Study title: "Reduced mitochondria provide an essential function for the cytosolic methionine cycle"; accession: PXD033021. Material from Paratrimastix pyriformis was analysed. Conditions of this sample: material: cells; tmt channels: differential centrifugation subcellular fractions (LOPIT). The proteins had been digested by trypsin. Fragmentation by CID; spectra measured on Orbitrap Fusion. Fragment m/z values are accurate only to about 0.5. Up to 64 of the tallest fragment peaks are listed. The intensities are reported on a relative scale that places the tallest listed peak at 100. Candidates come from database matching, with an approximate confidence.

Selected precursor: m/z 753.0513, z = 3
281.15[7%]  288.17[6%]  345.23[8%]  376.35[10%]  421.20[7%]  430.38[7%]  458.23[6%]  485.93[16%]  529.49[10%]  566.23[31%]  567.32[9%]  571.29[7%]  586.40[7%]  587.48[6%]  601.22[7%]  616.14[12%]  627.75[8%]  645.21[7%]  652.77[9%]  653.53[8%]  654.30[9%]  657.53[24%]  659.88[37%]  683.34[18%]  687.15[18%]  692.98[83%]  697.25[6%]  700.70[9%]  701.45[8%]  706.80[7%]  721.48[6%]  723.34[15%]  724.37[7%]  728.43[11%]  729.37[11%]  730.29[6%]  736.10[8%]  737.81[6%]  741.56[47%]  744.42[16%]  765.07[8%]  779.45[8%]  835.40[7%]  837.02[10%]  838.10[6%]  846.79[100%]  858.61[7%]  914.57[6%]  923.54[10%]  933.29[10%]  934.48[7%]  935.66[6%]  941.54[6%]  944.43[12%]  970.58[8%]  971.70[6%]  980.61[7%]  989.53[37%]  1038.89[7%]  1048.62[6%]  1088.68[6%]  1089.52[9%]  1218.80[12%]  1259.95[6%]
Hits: {"(tmt)-IVSAQLESQQSQYPGMVY": "very likely"}
Modified residues: a TMT 6/10/11-plex tag on the N-terminus | Calculated monoisotopic mass: 2256.1299 Da | Cleavages seen: 8 of 17 | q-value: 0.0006 | Species: Paratrimastix pyriformis | Peptide ends: one end was not made by the enzyme | Residues the ladder does not order: I1-Q5, L6-E7, S8-Q10, P14-G15, V17-Y18
Ions assigned: 281.15 (y2), 566.23 (y5), 729.37 (y6), 944.43 (y8), 728.43 (b5), 970.58 (b7), 485.93 (b7 2+), 657.53 (b10 2+), 700.70 (b11 2+), 765.07 (b12 2+), 846.79 (b13 2+), 923.54 (b15 2+), 914.57 (b15-H2O 2+), 529.49 (b3 or b8 2+), 567.32 (y5 iso1), 730.29 (y6 iso1), 971.70 (b7 iso1)